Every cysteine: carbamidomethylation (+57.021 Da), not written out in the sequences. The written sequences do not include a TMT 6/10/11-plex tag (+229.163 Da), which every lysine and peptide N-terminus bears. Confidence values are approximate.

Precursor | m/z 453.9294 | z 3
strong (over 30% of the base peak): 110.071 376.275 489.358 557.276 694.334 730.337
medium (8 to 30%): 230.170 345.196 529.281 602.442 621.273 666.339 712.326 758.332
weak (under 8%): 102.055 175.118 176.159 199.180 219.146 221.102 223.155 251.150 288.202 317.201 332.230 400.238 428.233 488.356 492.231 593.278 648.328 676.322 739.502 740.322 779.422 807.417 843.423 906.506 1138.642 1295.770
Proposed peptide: DM(ox)EHLLK (99%)
Modified residues: oxidation on M2
Formula: C54[13C]8H104N12[15N]2O17S
Calculated mass: 1358.7634 Da
Share of listed intensity explained: 83%
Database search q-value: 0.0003
Protein match: Alanine--glyoxylate aminotransferase (NEMVEDRAFT_v1g170730, A7SHM7)
Species: Nematostella vectensis
Residues whose order the peaks leave open: none
Ion assignments: y1 at 376.275 | y2 at 489.358 | y3 at 602.442 | y4 at 739.502 | b1 at 345.196 | b2 at 492.231 | b3 at 621.273 | b4 at 758.332 | b2-CH4SO at 428.233 | b3-CH4SO at 557.276 | b4-CH4SO at 694.334 | b4-H2O at 740.322 | b5-CH4SO at 807.417 | a1 at 317.201 | a3 at 593.278 | a4 at 730.337 | internal HL-CO at 223.155 | internal HL at 251.150 | immonium E at 102.055 | immonium H at 110.071 | intact tag at 230.170

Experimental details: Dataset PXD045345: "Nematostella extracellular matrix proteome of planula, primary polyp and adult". The sample is from Nematostella vectensis. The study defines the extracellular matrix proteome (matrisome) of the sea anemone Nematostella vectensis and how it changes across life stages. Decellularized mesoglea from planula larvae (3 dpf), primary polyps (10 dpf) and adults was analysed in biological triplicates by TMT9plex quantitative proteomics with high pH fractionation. Recorded for this sample: material: decellularized mesoglea (extracellular matrix). The protein sample was treated with trypsin for digestion. Run on Q Exactive.